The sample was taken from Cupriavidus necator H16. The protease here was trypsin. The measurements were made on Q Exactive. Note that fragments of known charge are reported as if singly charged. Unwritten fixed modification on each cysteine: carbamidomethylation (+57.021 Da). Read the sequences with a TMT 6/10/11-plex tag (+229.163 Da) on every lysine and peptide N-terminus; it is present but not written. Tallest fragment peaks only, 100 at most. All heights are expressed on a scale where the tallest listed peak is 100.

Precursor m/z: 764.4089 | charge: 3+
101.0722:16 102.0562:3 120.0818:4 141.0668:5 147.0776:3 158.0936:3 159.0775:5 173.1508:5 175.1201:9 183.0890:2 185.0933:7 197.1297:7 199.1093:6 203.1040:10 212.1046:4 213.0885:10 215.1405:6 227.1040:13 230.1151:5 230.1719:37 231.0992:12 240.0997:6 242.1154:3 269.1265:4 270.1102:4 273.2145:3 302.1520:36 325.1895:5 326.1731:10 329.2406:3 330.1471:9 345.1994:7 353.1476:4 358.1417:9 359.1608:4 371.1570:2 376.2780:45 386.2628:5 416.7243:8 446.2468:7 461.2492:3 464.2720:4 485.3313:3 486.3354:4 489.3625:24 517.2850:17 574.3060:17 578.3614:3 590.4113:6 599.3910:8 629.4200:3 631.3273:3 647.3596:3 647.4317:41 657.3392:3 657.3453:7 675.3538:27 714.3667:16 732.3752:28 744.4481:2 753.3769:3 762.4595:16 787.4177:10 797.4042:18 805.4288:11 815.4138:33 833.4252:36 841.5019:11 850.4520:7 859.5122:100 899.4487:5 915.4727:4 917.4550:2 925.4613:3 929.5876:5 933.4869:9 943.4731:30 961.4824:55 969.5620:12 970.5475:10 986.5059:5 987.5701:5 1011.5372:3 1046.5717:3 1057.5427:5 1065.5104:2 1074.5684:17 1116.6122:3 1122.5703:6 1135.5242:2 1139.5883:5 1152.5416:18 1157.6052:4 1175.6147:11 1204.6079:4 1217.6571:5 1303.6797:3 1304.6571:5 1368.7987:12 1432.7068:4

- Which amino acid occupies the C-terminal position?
  K, that is, lysine.

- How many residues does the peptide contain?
  18 residues long.

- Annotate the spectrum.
  y1 376.2780, y2 489.3625, y3 590.4113, y4 647.4317, y5 762.4595, y6 859.5122, y7 987.5701, y8 1116.6122, y9 1217.6571, b1 345.1994, b2 446.2468, b3 517.2850, b4 574.3060, b5 675.3538, b6 732.3752, b7 833.4252, b8 961.4824, b9 1074.5684, b10 1175.6147, b11 1304.6571, b12 1432.7068, y4-H2O 629.4200, y5-H2O 744.4481, y6-H2O 841.5019, y7-H2O 969.5620, y7-NH3 970.5475, b5-H2O 657.3392, b6-H2O 714.3667, b7-H2O 815.4138, b8-H2O 943.4731, b9-NH3 1057.5427, b10-H2O 1157.6052, a5 647.3596, a7 805.4288, a8 933.4869, a9 1046.5717, int(GT-H2O) 141.0668, int(GT) 159.0775, int(PD-CO) 185.0933, int(IT-H2O) 197.1297, int(TE-CO) 203.1040, int(TQ-H2O) 212.1046, int(PD) 213.0885, int(IT) 215.1405, int(TQ) 230.1151, int(TE) 231.0992, int(PDG) 270.1102, int(TEQ) 359.1608, int(PDGT) 371.1570, imm(Q) 101.0722, imm(E) 102.0562, tag ion 230.1719

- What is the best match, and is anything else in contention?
  DTAGTGTQITEQPDGTLK, firm, 99%

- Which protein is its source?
  OmpA family protein (H16_A2944, Q0K7K1), residues 81 to 98.

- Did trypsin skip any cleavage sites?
  None were missed.

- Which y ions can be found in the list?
  y1, y2, y3, y4, y5, y6, y7, y8 and y9.